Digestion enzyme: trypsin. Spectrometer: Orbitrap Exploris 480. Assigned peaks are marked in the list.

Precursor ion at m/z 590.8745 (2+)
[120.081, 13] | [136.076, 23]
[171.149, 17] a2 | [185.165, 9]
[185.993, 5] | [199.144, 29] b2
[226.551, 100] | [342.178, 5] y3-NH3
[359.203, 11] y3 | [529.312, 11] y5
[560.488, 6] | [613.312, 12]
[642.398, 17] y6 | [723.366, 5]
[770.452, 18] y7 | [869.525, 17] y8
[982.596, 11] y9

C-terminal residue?
Arginine [R].

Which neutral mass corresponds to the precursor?
First m/z − 1.00728, then × 2: 1179.734 Da.

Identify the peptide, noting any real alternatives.
VVLVQLAVPSR
ID confidence: very high, 99%
Not ruled out: n/a